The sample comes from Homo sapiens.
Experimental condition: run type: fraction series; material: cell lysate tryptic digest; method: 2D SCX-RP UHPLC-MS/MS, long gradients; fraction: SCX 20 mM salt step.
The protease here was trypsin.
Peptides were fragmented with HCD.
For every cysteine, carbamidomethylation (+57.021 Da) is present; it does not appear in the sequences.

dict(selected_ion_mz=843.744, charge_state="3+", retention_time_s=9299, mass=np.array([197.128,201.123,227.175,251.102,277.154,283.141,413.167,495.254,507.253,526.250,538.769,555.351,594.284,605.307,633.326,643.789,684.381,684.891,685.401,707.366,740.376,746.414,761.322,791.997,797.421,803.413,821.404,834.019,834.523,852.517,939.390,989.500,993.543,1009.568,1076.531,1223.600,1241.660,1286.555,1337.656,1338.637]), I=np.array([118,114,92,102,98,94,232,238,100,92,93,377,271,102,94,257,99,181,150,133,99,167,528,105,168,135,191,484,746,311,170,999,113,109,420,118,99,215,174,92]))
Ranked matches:
1. YLQDLLMESVNFSPANLSSTGSR [near certain, 99%]
Share of listed intensity explained: 36% | Precursor neutral mass: 2528.210 Da | Residues whose order the peaks leave open: Y1-L2, Q3-L5, M7-N11, P14-A15, S19-R23
Annotated peaks: 989.50 is y10 | 1076.53 is y11 | 594.28 is y6 | 495.25 is y10++ | 821.40 is y8 | 746.41 is b6 | 707.37 is y7 | 1223.60 is y12 | 507.25 is y5 | 277.15 is b2 | 633.33 is b5 | 283.14 is internal PAN | 538.77 is y11++